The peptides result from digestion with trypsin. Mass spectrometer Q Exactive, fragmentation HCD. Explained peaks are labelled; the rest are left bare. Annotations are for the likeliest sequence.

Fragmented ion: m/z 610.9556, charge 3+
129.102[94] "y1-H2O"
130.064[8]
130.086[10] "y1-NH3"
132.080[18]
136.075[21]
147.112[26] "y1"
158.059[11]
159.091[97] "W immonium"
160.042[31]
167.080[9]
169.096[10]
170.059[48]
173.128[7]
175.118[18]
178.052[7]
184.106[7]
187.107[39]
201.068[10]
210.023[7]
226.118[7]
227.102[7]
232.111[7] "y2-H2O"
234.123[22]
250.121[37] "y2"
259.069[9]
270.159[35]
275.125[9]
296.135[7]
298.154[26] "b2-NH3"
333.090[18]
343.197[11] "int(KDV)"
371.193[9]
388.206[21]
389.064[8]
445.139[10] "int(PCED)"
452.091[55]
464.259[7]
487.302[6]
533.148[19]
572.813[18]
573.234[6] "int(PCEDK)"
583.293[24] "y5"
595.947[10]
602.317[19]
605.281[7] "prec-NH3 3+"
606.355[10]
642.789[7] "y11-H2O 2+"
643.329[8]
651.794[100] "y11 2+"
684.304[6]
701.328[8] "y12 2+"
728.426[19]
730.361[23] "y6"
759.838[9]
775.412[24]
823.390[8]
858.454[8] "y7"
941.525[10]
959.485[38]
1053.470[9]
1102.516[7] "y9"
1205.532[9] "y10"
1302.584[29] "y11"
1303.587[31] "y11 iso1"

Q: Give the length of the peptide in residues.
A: Residues: 15.

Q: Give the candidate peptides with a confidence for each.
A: WKDVPCEDKFSFVCK (0.99)

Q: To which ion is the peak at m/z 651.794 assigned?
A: Assignment for m/z 651.794: y11 2+, i.e. the last 11 residues (PCEDKFSFVCK), charge 2+.

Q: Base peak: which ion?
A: m/z 651.794 is labelled y11 2+, which refers to the last 11 residues (PCEDKFSFVCK), charge 2+.

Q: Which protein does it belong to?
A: Lithostathine-1-alpha (REG1A, P05451), residues 149 to 163.